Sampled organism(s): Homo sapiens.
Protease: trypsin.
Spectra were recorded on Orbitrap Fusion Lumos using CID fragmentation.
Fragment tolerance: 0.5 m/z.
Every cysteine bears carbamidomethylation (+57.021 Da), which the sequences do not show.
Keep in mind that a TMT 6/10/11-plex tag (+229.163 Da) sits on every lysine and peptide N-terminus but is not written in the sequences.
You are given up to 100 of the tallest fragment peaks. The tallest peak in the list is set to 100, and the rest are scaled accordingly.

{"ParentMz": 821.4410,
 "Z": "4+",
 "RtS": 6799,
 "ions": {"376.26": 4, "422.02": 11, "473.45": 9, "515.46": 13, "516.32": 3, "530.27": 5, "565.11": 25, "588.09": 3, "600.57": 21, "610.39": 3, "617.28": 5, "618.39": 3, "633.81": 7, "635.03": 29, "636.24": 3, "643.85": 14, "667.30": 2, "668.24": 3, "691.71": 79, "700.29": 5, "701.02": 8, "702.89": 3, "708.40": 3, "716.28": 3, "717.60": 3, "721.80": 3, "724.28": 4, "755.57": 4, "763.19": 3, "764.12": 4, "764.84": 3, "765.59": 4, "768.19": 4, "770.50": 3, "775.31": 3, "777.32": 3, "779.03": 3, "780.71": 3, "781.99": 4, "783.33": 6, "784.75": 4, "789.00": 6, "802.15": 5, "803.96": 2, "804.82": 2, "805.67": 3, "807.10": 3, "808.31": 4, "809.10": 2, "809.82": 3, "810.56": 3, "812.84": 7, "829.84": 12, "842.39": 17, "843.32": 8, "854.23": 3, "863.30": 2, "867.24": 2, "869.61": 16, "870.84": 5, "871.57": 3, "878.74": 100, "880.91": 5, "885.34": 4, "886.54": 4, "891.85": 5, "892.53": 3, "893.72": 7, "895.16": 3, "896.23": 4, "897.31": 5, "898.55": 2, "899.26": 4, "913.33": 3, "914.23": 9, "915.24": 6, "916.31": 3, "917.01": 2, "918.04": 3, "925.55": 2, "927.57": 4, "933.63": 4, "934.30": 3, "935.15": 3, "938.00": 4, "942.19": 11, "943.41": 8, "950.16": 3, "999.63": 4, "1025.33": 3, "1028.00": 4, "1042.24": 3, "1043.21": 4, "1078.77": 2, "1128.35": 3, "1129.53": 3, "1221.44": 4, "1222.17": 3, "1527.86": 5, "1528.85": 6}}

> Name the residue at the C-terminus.
Lysine (K)

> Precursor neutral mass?
3281.735 Da = 4 × (m/z − 1.00728).

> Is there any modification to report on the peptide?
Yes, it carries phosphorylation on S17.

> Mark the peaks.
- 376.26: y1 +K
- 473.45: y2 +P
- 530.27: y3 +G
- 617.28: y4 +S
- 842.39: y6 +PQ
- 422.02: y6 2+
- 829.84: y13 2+
- 878.74: y14 2+ +P
- 942.19: y15 2+ +Q
- 515.46: b8 2+
- 565.11: b9 2+ +V
- 600.57: b10 2+ +A
- 643.85: b11 2+ +S
- 1527.86: b13 +IQ
- 869.61: y14-H2O 2+
- 843.32: y6 13C
- 1528.85: b13 13C

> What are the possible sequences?
ASTVLSQIVASIQPPQS(ph)PPETPQSGPK
Probability correct: 0.98
Other possibilities: n/a

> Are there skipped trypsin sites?
Zero.

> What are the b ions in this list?
b8, b9, b10, b11 and b13.